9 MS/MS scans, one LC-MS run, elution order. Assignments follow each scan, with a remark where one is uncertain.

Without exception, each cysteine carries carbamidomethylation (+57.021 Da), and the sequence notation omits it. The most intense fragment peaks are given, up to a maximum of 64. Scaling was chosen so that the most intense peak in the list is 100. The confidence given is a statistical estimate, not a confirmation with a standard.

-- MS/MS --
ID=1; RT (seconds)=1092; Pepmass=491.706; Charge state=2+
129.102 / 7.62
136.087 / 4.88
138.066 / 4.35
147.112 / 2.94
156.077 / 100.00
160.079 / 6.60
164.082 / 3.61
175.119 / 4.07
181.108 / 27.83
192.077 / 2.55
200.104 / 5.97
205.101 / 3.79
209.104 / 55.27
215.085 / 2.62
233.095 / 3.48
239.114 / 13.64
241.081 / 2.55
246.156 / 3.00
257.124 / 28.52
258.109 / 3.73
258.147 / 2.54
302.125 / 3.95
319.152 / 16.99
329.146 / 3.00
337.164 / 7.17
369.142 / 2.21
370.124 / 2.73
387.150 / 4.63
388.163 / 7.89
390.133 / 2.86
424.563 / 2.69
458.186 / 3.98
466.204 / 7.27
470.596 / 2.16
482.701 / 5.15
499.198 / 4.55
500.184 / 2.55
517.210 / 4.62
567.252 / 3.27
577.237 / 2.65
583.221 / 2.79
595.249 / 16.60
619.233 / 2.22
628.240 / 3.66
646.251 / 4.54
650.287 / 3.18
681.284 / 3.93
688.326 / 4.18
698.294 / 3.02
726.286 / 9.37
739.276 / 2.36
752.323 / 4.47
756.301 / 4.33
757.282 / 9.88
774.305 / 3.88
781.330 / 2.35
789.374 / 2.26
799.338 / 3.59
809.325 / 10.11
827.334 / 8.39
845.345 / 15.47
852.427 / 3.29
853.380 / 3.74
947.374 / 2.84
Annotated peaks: 156.077 is y1, 209.104 is b2, 257.124 is y2, 181.108 is a2, 319.152 is b3-H2O, 595.249 is b5, 845.345 is y7, 239.114 is y2-H2O, 809.325 is b7-H2O, 757.282 is y6-NH3, 726.286 is b6, 827.334 is b7, 388.163 is y3, 466.204 is b4, 337.164 is b3, 200.104 is int(AQ), 482.701 is parent-H2O++, 387.150 is int(QEE), 517.210 is y4, 499.198 is y4-H2O, 646.251 is y5, 138.066 is y1-H2O, 756.301 is y6-H2O, 458.186 is int(AQEE), 774.305 is y6, 205.101 is int(MT-CO), 258.109 is int(QE), 628.240 is y5-H2O, 799.338 is a7, 233.095 is int(MT), 567.252 is a5, 698.294 is a6, 329.146 is int(AQE), 390.133 is int(EEM), 577.237 is b5-H2O, 215.085 is int(MT-H2O), 369.142 is int(QEE-H2O)
Peptide call: HAQEEMTH
Match probability: 99%
Calculated monoisotopic mass: 981.3974 Da; Termini: one end was not made by the enzyme

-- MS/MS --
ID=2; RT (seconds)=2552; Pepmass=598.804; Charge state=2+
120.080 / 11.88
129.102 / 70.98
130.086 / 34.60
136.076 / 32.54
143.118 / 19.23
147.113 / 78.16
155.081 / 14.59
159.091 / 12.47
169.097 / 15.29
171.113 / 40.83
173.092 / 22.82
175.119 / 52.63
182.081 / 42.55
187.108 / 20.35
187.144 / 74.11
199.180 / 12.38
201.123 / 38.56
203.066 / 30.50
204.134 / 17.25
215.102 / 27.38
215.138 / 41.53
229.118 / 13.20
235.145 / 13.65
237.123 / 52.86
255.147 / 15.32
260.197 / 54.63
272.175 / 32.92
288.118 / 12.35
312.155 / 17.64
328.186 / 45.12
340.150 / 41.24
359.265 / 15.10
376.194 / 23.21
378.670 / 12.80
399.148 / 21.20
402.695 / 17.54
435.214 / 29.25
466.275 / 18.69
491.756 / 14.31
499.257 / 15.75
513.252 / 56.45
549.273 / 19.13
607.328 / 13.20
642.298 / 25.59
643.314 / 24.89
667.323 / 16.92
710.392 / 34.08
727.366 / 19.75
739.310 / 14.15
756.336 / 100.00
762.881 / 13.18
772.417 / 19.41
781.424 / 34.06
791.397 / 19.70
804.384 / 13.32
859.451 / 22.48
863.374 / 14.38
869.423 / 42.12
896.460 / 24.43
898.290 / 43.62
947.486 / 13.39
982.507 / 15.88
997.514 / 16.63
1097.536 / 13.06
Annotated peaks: 756.336 is y6, 513.252 is y4, 175.119 is y1, 328.186 is b3, 869.423 is y7, 435.214 is y7++, 215.102 is b2, 642.298 is y5, 376.194 is y3, 187.108 is a2, 549.273 is y9++, 402.695 is b7-NH3++, 667.323 is b6-NH3, 982.507 is y8, 491.756 is y8++, 739.310 is y6-NH3, 804.384 is b7-NH3, 1097.536 is y9, 378.670 is y6++
Peptide call: VDLLNQ(+0.98)HSNR
Match probability: 98%
Calculated monoisotopic mass: 1195.5945 Da

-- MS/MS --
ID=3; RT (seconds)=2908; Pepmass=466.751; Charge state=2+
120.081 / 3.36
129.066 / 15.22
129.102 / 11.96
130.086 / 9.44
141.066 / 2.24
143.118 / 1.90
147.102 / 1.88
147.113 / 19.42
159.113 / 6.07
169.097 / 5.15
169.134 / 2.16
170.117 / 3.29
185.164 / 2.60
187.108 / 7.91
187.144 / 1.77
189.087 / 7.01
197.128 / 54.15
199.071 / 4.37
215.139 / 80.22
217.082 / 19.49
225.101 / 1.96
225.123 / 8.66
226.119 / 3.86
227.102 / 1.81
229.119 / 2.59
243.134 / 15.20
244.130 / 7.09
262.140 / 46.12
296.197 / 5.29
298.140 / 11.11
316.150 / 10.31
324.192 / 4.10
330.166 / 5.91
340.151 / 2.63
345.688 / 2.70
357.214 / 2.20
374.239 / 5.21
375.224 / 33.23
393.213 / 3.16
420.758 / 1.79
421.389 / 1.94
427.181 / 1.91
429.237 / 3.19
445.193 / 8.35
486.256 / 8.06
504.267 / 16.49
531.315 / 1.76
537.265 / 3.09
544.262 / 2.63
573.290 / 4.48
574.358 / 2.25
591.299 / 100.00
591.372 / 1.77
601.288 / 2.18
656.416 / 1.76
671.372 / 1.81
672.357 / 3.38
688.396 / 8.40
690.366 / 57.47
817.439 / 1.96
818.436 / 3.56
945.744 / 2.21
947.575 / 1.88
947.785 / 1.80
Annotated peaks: 591.299 is y5, 215.139 is a2, 690.366 is y6, 262.140 is y2, 375.224 is y3, 217.082 is int(SE), 147.113 is y1, 504.267 is y4, 243.134 is b2, 129.102 is y1-H2O, 298.140 is int(VSE-H2O), 316.150 is int(VSE), 130.086 is y1-NH3, 225.123 is b2-H2O, 445.193 is int(SELN(+0.98)), 486.256 is y4-H2O, 187.108 is int(VS), 244.130 is y2-H2O, 189.087 is int(SE-CO), 159.113 is int(VS-CO), 330.166 is int(SEL), 169.097 is int(VS-H2O), 573.290 is y5-H2O, 199.071 is int(SE-H2O), 324.192 is b3-H2O, 672.357 is y6-H2O, 429.237 is b4, 345.688 is y6++, 229.119 is int(LN(+0.98)), 357.214 is y3-H2O
Peptide call: EIVSELN(+0.98)K
Match probability: 99%
Calculated monoisotopic mass: 931.4862 Da

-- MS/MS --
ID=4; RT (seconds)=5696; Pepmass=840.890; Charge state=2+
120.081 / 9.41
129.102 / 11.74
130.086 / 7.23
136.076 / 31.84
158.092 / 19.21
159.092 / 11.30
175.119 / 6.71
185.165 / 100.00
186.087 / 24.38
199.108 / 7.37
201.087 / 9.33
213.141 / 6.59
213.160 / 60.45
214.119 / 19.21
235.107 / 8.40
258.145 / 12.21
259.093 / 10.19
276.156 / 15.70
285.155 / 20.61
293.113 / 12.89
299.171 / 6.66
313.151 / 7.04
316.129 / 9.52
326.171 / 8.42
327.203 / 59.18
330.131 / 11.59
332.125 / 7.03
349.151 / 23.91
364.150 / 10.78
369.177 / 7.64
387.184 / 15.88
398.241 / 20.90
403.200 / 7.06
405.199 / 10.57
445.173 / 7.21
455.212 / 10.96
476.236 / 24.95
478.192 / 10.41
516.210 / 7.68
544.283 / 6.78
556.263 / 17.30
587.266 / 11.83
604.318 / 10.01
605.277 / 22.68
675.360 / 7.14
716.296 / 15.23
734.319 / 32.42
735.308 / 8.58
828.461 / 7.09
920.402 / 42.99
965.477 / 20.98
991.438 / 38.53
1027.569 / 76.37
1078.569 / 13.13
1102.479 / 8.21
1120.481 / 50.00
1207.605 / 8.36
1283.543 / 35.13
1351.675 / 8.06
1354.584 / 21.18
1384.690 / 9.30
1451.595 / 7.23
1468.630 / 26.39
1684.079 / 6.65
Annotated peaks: 185.165 is a2, 213.160 is b2, 327.203 is b3, 1120.481 is y9, 920.402 is y7, 991.438 is y8, 1283.543 is y10, 734.319 is y6, 136.076 is imm(Y), 1468.630 is y12, 476.236 is y4, 186.087 is int(NA), 349.151 is int(NAY), 605.277 is y5, 1354.584 is y11, 398.241 is b4, 285.155 is int(VNA), 158.092 is int(NA-CO), 214.119 is int(VN), 387.184 is y3-H2O, 276.156 is y2, 293.113 is int(YE), 258.145 is y2-H2O, 587.266 is y5-H2O, 129.102 is y1-H2O, 330.131 is int(EEA), 159.092 is imm(W), 364.150 is int(AYE), 405.199 is y3, 478.192 is int(NAYE), 259.093 is int(EE), 316.129 is int(WE), 201.087 is int(EA), 235.107 is int(AY), 1102.479 is y9-H2O, 516.210 is int(EAWE), 130.086 is y1-NH3, 1451.595 is y12-NH3, 445.173 is int(WEE), 544.283 is b5-NH3
Peptide call: IVNAYEAWEEAEQ(+0.98)K
Match probability: 99%
Calculated monoisotopic mass: 1679.7679 Da

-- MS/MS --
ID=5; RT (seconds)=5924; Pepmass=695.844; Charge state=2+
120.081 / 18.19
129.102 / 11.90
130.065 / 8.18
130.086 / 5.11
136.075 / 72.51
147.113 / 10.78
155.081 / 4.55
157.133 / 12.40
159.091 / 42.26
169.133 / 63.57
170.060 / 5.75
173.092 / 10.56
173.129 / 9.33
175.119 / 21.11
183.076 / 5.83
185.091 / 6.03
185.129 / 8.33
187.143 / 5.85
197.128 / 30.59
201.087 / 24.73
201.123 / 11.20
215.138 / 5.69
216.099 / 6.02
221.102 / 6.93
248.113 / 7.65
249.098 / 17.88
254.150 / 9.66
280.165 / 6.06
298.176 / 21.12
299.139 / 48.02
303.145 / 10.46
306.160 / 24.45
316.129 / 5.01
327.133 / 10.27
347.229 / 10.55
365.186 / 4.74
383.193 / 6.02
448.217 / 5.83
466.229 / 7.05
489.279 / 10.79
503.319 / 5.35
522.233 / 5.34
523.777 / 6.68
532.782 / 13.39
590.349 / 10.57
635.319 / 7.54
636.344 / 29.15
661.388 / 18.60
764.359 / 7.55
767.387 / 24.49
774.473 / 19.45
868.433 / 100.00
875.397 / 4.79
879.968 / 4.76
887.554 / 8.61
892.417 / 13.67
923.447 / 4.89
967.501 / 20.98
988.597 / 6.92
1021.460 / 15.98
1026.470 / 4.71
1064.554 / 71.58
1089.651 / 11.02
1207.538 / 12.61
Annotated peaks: 868.433 is y7, 136.075 is imm(Y), 1064.554 is y9, 169.133 is int(PV-CO), 299.139 is a2, 197.128 is int(PV), 636.344 is y5, 767.387 is y6, 298.176 is int(PVT), 175.119 is y1, 967.501 is y8, 120.081 is imm(F), 532.782 is y9++, 201.123 is int(VT), 489.279 is y4, 327.133 is b2, 173.129 is int(VT-CO), 523.777 is y9-H2O++, 280.165 is int(PVT-H2O), 216.099 is int(SQ)
Peptide call: YYPVTMFSQVR
Match probability: 99%
Calculated monoisotopic mass: 1389.6751 Da; Termini: one end was not made by the enzyme

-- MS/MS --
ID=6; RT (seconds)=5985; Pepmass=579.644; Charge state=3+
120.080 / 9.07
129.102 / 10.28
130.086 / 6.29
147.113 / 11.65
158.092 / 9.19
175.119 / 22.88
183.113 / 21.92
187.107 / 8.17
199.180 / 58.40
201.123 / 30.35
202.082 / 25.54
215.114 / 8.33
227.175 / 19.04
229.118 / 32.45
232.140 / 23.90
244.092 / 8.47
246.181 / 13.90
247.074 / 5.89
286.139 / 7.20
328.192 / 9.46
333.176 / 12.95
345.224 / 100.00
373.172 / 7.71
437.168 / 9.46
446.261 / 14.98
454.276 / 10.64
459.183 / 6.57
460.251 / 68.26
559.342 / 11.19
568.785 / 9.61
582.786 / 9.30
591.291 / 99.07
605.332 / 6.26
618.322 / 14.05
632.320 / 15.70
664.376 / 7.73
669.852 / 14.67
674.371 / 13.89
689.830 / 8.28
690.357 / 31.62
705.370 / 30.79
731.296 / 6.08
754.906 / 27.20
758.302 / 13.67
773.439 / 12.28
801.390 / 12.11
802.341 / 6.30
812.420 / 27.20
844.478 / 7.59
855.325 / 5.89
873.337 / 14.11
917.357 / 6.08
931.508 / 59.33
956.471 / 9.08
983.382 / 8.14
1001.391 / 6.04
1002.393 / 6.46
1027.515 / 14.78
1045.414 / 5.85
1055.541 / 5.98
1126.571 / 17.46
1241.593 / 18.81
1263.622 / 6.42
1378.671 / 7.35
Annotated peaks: 229.118 is b2, 705.370 is y12++, 201.123 is a2, 754.906 is y13++, 812.420 is y14++, 669.852 is y11++, 246.181 is y2, 147.113 is y1, 454.276 is y4, 129.102 is y1-H2O, 664.376 is y6-H2O, 286.139 is int(DVA), 130.086 is y1-NH3, 605.332 is y10++, 1055.541 is b9
Peptide call: IDVAEELD(+14.02)RLDAHVK
Match probability: 40%
Alternatives: IDVAEE(+14.02)LDRLDAHVK [20%]; IDVAEELDRLD(+14.02)AHVK [15%]; IDVAEELDR(+14.02)LDAHVK [10%]
The peaks do not settle the modification site.

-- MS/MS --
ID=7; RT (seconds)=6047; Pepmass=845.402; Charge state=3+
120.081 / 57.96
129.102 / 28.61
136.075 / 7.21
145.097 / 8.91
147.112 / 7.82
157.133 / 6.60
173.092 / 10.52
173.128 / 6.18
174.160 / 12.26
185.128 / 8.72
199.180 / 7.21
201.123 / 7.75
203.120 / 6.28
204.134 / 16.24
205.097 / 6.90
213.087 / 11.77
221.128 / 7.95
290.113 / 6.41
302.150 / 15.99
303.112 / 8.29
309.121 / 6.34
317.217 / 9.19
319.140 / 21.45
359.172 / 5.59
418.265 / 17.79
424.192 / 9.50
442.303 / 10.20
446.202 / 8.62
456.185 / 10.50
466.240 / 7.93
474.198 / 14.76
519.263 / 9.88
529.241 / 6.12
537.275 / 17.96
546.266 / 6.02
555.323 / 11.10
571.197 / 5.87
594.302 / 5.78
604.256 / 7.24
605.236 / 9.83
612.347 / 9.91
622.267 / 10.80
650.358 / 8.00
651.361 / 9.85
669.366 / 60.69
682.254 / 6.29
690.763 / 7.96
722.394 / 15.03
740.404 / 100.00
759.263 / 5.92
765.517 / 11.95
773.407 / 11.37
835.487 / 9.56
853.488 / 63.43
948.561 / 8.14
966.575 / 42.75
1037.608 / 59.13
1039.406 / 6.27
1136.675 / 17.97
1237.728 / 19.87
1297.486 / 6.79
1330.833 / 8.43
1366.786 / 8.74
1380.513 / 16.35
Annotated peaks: none made
Peptide call: unknown

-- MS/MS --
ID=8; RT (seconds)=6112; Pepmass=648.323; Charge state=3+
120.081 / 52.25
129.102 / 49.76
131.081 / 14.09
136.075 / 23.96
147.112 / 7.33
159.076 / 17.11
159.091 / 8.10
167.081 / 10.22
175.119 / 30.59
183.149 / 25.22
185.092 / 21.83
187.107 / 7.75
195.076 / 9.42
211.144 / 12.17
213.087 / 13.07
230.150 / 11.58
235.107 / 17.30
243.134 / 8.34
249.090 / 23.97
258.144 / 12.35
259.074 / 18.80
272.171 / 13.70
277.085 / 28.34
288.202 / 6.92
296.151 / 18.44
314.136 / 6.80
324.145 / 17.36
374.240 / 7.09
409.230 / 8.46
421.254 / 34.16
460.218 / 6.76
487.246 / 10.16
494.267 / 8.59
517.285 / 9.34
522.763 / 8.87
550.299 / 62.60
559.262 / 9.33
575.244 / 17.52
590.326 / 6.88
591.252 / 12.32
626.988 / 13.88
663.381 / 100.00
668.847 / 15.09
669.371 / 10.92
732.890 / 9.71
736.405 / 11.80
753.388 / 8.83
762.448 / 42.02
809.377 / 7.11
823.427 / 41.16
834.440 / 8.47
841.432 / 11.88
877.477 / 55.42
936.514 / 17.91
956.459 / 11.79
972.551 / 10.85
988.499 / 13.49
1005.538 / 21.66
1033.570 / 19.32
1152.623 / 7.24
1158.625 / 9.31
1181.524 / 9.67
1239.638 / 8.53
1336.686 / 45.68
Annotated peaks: 663.381 is y5, 550.299 is y4, 877.477 is y7, 120.081 is imm(F), 1336.686 is y11, 762.448 is y6, 421.254 is y3, 175.119 is y1, 185.092 is int(PS), 1005.538 is y8, 575.244 is int(PSFQD), 235.107 is int(SF), 668.847 is y11++, 988.499 is y8-NH3, 167.081 is int(PS-H2O), 732.890 is y12++, 494.267 is y8-H2O++, 1239.638 is y10, 243.134 is int(LE), 460.218 is int(PSFQ)
Peptide call: METNKPSFQDVLEFVR with an M+3 precursor
Match probability: 45%
Alternatives: METN(+0.98)KPSFQDVLEFVR with an M+2 precursor [45%]
A deamidated peptide is hard to tell from a heavier isotope of the unmodified one.

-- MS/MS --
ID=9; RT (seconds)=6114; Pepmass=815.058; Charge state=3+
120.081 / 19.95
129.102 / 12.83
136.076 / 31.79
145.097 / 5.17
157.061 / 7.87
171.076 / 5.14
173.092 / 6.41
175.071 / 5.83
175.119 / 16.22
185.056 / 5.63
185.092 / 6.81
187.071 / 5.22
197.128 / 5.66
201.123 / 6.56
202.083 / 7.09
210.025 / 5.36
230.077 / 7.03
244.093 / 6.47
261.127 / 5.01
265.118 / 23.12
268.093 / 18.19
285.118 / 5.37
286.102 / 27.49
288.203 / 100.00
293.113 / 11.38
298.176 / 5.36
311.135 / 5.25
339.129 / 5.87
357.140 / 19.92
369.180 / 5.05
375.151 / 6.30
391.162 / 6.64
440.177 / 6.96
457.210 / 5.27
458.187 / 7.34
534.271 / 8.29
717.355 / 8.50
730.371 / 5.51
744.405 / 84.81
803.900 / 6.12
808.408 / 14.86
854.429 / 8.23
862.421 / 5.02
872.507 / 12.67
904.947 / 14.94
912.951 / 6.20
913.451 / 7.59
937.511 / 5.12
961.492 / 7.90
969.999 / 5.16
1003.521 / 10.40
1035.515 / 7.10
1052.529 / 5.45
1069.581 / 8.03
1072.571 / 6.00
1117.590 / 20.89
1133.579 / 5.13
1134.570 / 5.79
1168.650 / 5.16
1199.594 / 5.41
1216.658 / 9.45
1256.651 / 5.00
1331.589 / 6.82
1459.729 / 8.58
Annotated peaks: 288.203 is y2, 744.405 is y6, 286.102 is b3-H2O, 1117.590 is y9, 120.081 is imm(F), 357.140 is b4-H2O, 175.119 is y1, 904.947 is y15++, 872.507 is y7, 1216.658 is y10, 1459.729 is y12, 534.271 is y4, 854.429 is y14++, 961.492 is y16++, 458.187 is b5-CH4SO, 391.162 is int(FNE), 244.093 is int(NE), 173.092 is int(TA), 375.151 is b4, 803.900 is y13++, 175.071 is a2, 185.056 is b2-H2O, 730.371 is y12++, 457.210 is int(PIMD), 145.097 is int(TA-CO), 261.127 is int(M(+15.99)L)
Peptide call: N(+0.98)STAM(+15.99)LTTFNEVNMKPIMDLR
Match probability: 90%
Calculated monoisotopic mass: 2442.1593 Da

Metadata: Cleaved with trypsin. Fragmentation was carried out by HCD, with Q Exactive as the instrument.